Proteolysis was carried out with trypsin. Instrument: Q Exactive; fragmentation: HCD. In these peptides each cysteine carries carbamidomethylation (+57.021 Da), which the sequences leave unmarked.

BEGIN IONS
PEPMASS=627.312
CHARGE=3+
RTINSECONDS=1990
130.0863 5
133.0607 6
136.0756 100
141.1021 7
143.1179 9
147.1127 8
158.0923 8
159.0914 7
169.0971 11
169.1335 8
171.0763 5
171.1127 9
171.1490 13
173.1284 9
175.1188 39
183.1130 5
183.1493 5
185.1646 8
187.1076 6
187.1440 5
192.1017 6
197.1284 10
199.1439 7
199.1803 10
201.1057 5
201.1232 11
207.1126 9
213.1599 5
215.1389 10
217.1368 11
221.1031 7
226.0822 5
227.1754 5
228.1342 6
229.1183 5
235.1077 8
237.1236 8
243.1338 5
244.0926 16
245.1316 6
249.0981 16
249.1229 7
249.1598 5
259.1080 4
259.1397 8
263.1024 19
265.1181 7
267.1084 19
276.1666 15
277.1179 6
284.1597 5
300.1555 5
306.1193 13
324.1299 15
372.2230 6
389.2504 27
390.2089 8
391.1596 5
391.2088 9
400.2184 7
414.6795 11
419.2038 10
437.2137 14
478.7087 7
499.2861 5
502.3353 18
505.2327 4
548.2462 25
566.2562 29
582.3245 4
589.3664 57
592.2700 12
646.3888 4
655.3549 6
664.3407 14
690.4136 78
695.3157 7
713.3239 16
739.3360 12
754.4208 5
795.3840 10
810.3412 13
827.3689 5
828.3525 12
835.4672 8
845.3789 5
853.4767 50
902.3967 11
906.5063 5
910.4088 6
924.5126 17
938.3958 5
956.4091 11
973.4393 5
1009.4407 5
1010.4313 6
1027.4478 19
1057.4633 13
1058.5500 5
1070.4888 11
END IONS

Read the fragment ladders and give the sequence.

Charge 3+ and m/z 627.312 put the neutral mass of the precursor at 1878.914 Da.

The y ions, taken from the C-terminus, build up from water plus a proton (19.018):
y1 175.1188: +156.1010 = R
y2 276.1666: +101.0478 = T
y3 389.2504: +113.0838 = L/I
y4 502.3353: +113.0849 = L/I
y5 589.3664: +87.0311 = S
y6 690.4136: +101.0472 = T
y7 853.4767: +163.0631 = Y
y8 924.5126: +71.0359 = A
From the end of the y ladder to the whole peptide (MH+): 955.41 = residues left unassigned

From the N-terminus, the b series, with one proton (1.007) as its origin:
b2 267.1084: +266.1011 = a gap, perhaps E + H
b3 324.1299: +57.0215 = G
b4 437.2137: +113.0838 = L/I
b5 566.2562: +129.0425 = E
b6 713.3239: +147.0677 = F
b7 828.3525: +115.0286 = D
b8 956.4091: +128.0566 = Q
b9 1027.4478: +71.0387 = A

Result: (266.1011 Da)GLEFDQAYTSLLTR, incomplete where a mass is shown. Leu and Ile weigh the same, so both are written L.

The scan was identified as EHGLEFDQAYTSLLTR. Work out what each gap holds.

The gap of 266.1011 is EH, calculated 266.102.
Calculated mass 1878.911 Da; observed 1878.914 Da.

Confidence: very high, 99%
Fragment annotation:
| m/z | ion |
|---|---|
| 175.1188 | y1 |
| 276.1666 | y2 |
| 389.2504 | y3 |
| 502.3353 | y4 |
| 589.3664 | y5 |
| 690.4136 | y6 |
| 853.4767 | y7 |
| 924.5126 | y8 |
| 267.1084 | b2 |
| 324.1299 | b3 |
| 437.2137 | b4 |
| 566.2562 | b5 |
| 713.3239 | b6 |
| 828.3525 | b7 |
| 414.6795 | b7 2+ |
| 956.4091 | b8 |
| 478.7087 | b8 2+ |
| 1027.4478 | b9 |
| 158.0923 | y1-NH3 |
| 259.1397 | y2-NH3 |
| 372.2230 | y3-NH3 |
| 835.4672 | y7-H2O |
| 906.5063 | y8-H2O |
| 249.0981 | b2-H2O |
| 306.1193 | b3-H2O |
| 419.2038 | b4-H2O |
| 548.2462 | b5-H2O |
| 695.3157 | b6-H2O |
| 810.3412 | b7-H2O |
| 938.3958 | b8-H2O |
| 1009.4407 | b9-H2O |
| 143.1179 | internal-GL-CO |
| 171.1127 | internal-GL |
| 173.1284 | internal-SL-CO |
| 183.1130 | internal-SL-H2O |
| 187.1440 | internal-LT-CO |
| 197.1284 | internal-LT-H2O |
| 199.1803 | internal-LL-CO |
| 201.1232 | internal-SL |
| 207.1126 | internal-AY-CO |
| 215.1389 | internal-LT |
| 227.1754 | internal-LL |
| 235.1077 | internal-AY |
| 237.1236 | internal-YT-CO |
| 243.1338 | internal-LE |
| 244.0926 | internal-DQ |
| 249.1229 | internal-EF-CO |
| 259.1080 | internal-EF-H2O |
| 263.1024 | internal-FD |
| 265.1181 | internal-YT |
| 277.1179 | internal-EF |
| 300.1555 | internal-GLE |
| 391.1596 | internal-FDQ |
| 505.2327 | internal-LEFD |
| 136.0756 | Imm-Y |